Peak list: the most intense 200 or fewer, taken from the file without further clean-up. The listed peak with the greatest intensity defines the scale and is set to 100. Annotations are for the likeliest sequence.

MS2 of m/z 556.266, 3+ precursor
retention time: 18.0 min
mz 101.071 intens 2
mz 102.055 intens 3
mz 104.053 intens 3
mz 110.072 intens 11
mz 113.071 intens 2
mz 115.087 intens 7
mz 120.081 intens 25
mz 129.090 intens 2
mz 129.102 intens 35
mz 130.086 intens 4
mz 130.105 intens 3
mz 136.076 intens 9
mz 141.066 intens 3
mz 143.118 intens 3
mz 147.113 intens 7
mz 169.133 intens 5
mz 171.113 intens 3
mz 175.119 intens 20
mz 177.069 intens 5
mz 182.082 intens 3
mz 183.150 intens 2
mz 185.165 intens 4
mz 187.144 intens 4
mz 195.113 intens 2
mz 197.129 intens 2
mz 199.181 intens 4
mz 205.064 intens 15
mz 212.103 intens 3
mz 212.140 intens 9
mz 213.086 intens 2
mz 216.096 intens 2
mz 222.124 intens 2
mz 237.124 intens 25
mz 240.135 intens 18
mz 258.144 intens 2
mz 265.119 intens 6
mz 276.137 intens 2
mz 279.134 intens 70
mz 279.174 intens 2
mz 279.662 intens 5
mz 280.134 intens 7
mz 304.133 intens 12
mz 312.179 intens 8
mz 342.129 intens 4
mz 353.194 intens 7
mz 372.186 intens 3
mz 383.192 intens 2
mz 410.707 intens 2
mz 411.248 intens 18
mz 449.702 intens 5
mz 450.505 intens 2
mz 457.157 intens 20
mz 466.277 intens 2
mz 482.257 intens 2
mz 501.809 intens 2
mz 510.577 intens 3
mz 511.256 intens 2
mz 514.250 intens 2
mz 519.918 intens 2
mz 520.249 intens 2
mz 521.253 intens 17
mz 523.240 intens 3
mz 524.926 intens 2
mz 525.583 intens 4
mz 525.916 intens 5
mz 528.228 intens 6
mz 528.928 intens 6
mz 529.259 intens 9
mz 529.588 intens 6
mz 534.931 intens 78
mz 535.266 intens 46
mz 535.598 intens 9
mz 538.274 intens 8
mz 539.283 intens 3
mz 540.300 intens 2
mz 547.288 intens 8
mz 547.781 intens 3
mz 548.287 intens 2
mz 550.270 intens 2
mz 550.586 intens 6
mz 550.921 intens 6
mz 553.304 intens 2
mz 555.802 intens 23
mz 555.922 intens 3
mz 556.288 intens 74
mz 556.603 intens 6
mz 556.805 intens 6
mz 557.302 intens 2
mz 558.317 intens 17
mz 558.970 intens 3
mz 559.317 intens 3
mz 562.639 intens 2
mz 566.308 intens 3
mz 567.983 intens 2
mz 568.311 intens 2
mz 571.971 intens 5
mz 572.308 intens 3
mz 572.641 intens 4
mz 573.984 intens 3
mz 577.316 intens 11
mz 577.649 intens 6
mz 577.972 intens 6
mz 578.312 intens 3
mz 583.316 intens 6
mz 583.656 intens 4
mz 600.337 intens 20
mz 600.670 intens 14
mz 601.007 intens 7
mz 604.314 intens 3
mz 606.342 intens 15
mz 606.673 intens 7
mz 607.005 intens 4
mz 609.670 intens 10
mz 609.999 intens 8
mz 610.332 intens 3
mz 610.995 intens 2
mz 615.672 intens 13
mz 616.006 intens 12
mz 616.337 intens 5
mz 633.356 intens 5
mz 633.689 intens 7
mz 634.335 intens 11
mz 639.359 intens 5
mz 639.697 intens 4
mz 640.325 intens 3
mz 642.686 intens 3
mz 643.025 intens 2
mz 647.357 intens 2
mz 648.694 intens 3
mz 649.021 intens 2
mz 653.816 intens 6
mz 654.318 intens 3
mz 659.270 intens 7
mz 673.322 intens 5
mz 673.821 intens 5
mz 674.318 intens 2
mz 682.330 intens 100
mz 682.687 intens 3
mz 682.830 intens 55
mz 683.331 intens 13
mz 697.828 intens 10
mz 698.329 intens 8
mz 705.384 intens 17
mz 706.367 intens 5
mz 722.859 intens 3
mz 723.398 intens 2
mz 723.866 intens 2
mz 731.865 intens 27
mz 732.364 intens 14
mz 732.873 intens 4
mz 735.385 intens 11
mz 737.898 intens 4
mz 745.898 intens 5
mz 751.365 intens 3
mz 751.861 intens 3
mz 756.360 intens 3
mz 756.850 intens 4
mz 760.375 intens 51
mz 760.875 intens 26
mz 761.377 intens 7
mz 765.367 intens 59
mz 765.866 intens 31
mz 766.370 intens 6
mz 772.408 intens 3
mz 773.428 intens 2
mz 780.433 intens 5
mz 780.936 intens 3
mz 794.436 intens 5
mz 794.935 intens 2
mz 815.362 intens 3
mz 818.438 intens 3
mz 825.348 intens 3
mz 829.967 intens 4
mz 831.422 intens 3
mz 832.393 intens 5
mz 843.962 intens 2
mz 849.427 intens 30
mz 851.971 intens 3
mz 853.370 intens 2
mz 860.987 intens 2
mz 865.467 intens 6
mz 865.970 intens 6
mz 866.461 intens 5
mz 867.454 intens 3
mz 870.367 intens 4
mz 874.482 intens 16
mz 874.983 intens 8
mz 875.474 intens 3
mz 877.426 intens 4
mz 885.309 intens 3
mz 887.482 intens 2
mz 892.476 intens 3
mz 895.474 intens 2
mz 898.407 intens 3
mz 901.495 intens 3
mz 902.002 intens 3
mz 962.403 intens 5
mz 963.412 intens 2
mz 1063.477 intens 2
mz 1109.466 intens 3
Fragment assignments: y12++ (682.33), prec-CH4SO+++ (534.93), y12++ M+1 (682.83), y14++ (760.38), prec-CH4SO+++ M+1 (535.27), y13++ (731.87), y14++ M+1 (760.88), Imm-F (120.08), y1 (175.12), b3-CH4SO (240.14), y3 (411.25), y4 (558.32), y5 (705.38), b2 (205.06), y13++ M+1 (732.36), y12++ M+2 (683.33), b3 (304.13), Imm-H (110.07), prec-CH4SO+++ M+2 (535.60), y2 (312.18), y5++ (353.19), y14++ M+2 (761.38), prec-NH3+++ (550.59), prec-NH3+++ M+1 (550.92), y11++ (653.82), y12-NH3++ (673.82), a2 (177.07), b10 (962.40), y12-H2O++ (673.32), y4++ (279.66), y7 (877.43), b2-CH4SO (141.07), Imm-E (102.06), y4 M+1 (559.32), b10-CH4SO (898.41), y14-NH3++ (751.86), y14-H2O++ (751.37), b11 (1109.47), y11++ M+1 (654.32), y13-H2O++ (722.86), Imm-M (104.05), y6++ (410.71), b10 M+1 (963.41), a3 (276.14), y12-NH3++ M+1 (674.32)
Top candidate: M[Oxidation]GVGSRGEGDFFVHR (confident, 99%)
Formula: C71H107N23O22S | Calculated mass: 1665.7682 Da | Bond coverage: 11 of 14 | Protein: Hydrogenase expression/formation protein related (MMP0291, Q6M0H9) | Location: 80-94 | Taxon: Methanococcus maripaludis | Measured neutral mass: 1665.776 Da | Order not fixed by the main ion series: S5-E8

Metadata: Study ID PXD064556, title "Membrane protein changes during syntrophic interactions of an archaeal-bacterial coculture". The study's record names Nitratidesulfovibrio vulgaris str. Hildenborough and Methanococcus maripaludis S2. Sample conditions: treatment: monoculture; material: whole cells; medium: CCMA medium, anaerobic, 37 °C; time: stationary phase. Proteins were cut into peptides with trypsin. Spectra were recorded on Orbitrap Exploris 480 using HCD fragmentation.